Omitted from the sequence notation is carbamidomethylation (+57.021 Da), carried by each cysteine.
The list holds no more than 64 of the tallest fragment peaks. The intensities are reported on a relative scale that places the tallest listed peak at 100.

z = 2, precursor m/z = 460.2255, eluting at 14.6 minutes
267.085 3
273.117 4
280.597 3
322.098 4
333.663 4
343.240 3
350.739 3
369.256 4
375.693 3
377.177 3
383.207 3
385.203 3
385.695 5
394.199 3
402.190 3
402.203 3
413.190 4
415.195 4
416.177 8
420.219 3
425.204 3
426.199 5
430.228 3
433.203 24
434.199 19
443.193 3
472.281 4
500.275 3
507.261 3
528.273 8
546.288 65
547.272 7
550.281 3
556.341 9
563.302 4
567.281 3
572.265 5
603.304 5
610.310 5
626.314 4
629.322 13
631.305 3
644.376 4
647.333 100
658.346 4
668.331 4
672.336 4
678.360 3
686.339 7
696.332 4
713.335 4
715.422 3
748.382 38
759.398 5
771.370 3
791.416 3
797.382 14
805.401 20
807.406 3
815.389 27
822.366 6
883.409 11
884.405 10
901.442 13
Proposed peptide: NGTTLREE
Est. probability: 0.99
Could also be: none
Chemical formula: C36H62N12O16 | Calculated mass: 918.4407 Da | Precursor error: -4.6 ppm | Matched intensity: 51% | Backbone bonds with an ion: 5 of 7 | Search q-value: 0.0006 | Termini: one end was not made by the enzyme | Residues whose order the peaks leave open: R6-E8
Fragment matches: y5 at 647.333, y4 at 546.288, y6 at 748.382, y3 at 433.203, y7 at 805.401, y5-H2O at 629.322, y4-H2O at 528.273, y3-NH3 at 416.177, b3 at 273.117, y3-H2O at 415.195, y7-H2O(2+) at 394.199

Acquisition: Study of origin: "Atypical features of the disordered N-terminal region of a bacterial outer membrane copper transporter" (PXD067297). The origin of the sample is Caulobacter vibrioides NA1000. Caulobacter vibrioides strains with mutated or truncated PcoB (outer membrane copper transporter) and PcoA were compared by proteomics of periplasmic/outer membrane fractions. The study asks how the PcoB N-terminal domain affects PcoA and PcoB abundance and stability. Recorded for this sample: strain: NA1000; medium: PYE. Enzymatic digestion was performed using trypsin. MS/MS acquired on timsTOF Pro.